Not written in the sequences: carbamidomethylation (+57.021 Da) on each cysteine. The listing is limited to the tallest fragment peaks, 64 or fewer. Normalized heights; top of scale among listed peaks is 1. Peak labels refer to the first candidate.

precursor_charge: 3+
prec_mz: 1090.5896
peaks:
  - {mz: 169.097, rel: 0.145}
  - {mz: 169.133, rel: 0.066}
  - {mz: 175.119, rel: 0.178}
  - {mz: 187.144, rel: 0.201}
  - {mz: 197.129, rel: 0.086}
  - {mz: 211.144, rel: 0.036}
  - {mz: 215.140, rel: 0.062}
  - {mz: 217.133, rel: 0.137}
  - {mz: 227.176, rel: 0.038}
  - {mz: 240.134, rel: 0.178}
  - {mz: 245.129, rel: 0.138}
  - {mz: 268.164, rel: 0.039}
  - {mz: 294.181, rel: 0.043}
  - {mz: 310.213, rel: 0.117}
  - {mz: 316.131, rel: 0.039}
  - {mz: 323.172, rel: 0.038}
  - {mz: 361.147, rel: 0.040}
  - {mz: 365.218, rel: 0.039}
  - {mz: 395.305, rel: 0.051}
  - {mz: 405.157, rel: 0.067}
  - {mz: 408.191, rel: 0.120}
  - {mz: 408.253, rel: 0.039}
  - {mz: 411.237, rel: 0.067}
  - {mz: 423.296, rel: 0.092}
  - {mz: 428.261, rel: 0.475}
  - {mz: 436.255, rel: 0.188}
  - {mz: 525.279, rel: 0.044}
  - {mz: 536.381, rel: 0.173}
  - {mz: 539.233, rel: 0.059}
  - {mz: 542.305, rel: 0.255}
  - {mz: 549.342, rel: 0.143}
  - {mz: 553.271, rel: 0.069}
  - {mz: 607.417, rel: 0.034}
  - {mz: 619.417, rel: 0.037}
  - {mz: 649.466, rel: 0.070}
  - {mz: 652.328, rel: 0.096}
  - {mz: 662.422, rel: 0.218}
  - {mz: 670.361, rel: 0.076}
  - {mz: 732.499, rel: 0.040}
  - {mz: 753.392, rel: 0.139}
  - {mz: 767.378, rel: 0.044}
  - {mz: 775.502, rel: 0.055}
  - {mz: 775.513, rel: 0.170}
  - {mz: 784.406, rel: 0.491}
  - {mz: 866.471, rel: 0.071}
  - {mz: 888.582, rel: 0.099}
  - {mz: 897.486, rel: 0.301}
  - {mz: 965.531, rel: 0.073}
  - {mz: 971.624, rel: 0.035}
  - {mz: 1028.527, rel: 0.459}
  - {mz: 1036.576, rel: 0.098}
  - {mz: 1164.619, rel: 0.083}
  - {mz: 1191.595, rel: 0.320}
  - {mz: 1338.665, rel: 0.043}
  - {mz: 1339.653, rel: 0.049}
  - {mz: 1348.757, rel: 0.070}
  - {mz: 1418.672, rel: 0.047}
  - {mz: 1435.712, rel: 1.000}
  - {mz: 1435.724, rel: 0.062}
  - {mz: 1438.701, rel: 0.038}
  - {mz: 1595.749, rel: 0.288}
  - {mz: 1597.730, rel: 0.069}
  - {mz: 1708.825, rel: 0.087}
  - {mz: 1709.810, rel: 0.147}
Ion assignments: 175.119: y1, 428.261: y4, 542.305: y5, 670.361: y6, 784.406: y7, 897.486: y8, 1028.527: y9, 1191.595: y10, 1338.665: y11, 1435.712: y12, 1595.749: y13, 1708.825: y14, 215.140: b2, 411.237: y4-NH3, 525.279: y5-NH3, 767.378: y7-NH3, 1418.672: y12-NH3, 197.129: b2-H2O, 294.181: b3-H2O, 365.218: b4-H2O, 436.255: b5-H2O, 971.624: b10-H2O, 187.144: a2, 169.097: internal-PA, 211.144: internal-LP, 217.133: internal-PF-CO, 227.176: internal-LL, 240.134: internal-PAA, 245.129: internal-PF, 268.164: internal-APV, 310.213: internal-PVL, 405.157: internal-CPF, 408.191: internal-PFY, 423.296: internal-PVLL, 536.381: internal-PVLLL, 539.233: internal-PFYM, 549.342: internal-PAAPVL, 649.466: internal-PVLLLL
Potential peptides: {"TLPAAPVLLLLSTDGVLCPFYMINQNPGVR": "fairly confident"}
Calculated mass: 3268.7352 Da; Precursor error: +3.6 ppm; Matched intensity: 76%; Bonds covered: 13 of 29; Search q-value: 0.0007; Precursor neutral mass: 3268.747 Da; Stretches of unproven order: T1-L2, P3-V16, P27-V29

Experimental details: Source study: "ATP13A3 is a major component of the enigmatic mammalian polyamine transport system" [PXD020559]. Sample organism: Cricetulus griseus. The sample: strain: CHO cells; material: cells; extract: membrane fraction. The proteins had been digested by trypsin. Data were collected on Q Exactive HF. Peaks come from MaxQuant's processed lists, in which most multiply charged fragments are given as 1+.